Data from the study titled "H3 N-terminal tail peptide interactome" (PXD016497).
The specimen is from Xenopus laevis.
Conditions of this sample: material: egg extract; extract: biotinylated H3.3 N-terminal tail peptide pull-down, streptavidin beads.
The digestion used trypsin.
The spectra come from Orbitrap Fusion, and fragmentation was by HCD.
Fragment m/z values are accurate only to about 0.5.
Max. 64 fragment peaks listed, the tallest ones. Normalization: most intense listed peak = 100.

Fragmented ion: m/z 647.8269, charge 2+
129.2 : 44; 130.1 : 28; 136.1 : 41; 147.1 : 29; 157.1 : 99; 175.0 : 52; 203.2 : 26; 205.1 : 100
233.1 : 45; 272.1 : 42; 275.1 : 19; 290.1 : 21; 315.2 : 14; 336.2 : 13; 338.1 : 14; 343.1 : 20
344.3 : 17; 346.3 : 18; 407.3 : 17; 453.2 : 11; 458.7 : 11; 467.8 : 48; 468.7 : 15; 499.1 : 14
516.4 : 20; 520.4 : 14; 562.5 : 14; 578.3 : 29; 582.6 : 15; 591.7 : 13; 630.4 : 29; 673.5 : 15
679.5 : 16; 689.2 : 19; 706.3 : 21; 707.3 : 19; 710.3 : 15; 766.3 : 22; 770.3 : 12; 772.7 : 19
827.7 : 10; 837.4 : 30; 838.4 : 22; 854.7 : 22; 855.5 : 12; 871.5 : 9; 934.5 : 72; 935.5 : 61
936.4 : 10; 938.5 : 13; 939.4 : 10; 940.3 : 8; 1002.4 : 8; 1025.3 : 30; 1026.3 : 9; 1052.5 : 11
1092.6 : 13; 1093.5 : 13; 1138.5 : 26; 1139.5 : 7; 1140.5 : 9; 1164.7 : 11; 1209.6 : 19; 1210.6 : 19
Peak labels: 147.1 [y1 +K]; 346.3 [y4 +GAA]; 516.4 [y6 +GI]; 679.5 [y7 +Y]; 766.3 [y8 +S]; 837.4 [y9 +A]; 934.5 [y10 +P]; 467.8 [y10^2]; 1092.6 [y12 +SA]; 582.6 [y13^2 +A]; 203.2 [b2 +MA]; 290.1 [b3 +S]; 129.2 [y1-H2O]; 272.1 [b3-H2O]; 343.1 [b4-H2O]; 175.0 [a2]; 136.1 [Imm-Y]
Candidates:
1) MASAPASYGIGAAK 0.99
Modified residues: none | Chemical formula: C56H91N15O18S | Monoisotopic mass: 1293.6387 Da | Protein: Sec1 family domain-containing protein 1 (scfd1.L, Q6GN05) | Residues: 492-505 | Protein's organism: Xenopus laevis | Precursor neutral mass: 1293.639 Da